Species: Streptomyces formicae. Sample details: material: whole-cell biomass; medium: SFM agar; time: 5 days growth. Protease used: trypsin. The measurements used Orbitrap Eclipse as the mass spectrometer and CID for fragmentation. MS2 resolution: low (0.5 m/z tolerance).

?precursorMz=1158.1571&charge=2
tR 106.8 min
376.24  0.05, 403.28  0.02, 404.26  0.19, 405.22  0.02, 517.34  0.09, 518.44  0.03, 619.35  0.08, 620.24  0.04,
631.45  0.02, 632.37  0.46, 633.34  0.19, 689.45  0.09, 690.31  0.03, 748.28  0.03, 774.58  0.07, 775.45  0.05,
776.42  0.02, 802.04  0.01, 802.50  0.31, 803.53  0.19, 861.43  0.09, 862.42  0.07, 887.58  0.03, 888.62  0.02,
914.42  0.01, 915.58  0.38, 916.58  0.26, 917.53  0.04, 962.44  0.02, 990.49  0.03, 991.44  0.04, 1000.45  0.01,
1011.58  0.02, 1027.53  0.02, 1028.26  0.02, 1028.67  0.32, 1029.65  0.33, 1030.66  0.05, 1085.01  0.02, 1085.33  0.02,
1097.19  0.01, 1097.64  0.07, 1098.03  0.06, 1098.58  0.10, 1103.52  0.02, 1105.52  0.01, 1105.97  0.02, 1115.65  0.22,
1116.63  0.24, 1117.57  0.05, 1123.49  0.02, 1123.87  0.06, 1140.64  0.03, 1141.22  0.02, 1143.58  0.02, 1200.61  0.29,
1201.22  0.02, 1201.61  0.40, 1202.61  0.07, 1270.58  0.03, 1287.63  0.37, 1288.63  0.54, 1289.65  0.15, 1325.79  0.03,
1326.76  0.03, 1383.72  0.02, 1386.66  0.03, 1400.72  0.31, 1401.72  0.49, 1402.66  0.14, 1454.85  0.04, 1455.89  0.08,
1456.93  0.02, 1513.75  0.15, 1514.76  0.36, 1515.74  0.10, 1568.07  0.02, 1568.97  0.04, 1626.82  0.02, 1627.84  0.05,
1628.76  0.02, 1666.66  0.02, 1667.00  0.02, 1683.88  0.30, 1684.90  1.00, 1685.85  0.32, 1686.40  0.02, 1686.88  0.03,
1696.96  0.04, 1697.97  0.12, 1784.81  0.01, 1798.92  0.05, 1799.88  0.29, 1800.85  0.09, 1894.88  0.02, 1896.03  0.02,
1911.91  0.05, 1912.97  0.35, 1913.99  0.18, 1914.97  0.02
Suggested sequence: (+304.21)-VIDGLILSPLELESEDLR
Confidence: secure, 99%
Modifications: a TMTpro tag on the N-terminus | Molecular formula: C97[13C]7H176N22[15N]2O34 | Calculated monoisotopic mass: 2314.2956 Da | Precursor mass error: +1.7 ppm | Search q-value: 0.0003 | Protein: Transcriptional regulator (KY5_7373c, A0A291QL18) | Residues: 116-133
Fragment annotation:
  376.24 a1
  403.28 y3
  404.26 b1
  405.22 b1 iso1
  517.34 b2
  518.44 b2 iso1
  619.35 y5
  620.24 y5 iso1
  632.37 b3
  633.34 b3 iso1
  689.45 b4
  690.31 b4 iso1
  748.28 y6
  774.58 a5
  802.50 b5
  803.53 b5 iso1
  861.43 y7
  887.58 a6
  915.58 b6
  916.58 b6 iso1
  990.49 y8
  1028.67 b7
  1097.64 b8-H2O
  1115.65 b8
  1200.61 y10
  1270.58 y11-NH3
  1287.63 y11
  1325.79 b10
  1326.76 b10 iso1
  1400.72 y12
  1454.85 b11
  1513.75 y13
  1683.88 y15
  1696.96 b13
  1798.92 y16
  1911.91 y17
  1912.97 b15
  1913.99 b15 iso1